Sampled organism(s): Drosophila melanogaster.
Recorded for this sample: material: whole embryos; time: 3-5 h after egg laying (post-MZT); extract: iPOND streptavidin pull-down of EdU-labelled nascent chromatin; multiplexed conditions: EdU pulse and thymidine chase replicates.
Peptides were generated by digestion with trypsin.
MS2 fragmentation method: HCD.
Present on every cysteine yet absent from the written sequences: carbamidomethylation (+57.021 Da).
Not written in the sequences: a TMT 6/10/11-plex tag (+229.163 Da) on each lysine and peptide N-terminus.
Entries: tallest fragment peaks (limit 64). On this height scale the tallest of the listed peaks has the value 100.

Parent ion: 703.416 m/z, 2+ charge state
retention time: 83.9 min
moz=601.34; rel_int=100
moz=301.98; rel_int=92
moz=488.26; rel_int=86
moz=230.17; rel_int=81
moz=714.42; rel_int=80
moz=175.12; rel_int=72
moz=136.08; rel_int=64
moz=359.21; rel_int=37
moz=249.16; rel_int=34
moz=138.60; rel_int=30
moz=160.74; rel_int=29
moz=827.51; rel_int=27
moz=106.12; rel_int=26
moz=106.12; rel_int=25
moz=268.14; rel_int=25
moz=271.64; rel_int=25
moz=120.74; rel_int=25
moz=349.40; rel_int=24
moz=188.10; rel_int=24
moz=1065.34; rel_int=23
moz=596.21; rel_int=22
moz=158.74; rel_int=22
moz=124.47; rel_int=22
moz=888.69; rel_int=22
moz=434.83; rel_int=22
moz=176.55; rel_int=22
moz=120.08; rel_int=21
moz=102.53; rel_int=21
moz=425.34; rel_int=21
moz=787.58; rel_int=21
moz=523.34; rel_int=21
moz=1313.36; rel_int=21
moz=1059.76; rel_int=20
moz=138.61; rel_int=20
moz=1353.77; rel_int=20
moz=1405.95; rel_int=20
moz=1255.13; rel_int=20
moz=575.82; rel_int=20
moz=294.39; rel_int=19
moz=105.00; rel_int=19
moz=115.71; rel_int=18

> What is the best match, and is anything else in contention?
EEIILYLQR
Conf.: almost certain, 98%
Alternatives: nothing close

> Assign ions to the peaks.
136.08 Imm-Y
175.12 y1
230.17 tag ion
359.21 b1
488.26 b2
601.34 b3
714.42 b4
827.51 b5

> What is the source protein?
RE70822p (BAG2, Q9VUQ1), residues 127 to 135; the same sequence is also encoded elsewhere (other genes: 2).

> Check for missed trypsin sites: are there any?
No, none.

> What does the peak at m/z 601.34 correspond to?
The peak at m/z 601.34 is the ion b3, which here means the first 3 residues (EEI), charge 1+.

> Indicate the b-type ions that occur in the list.
b1, b2, b3, b4 and b5.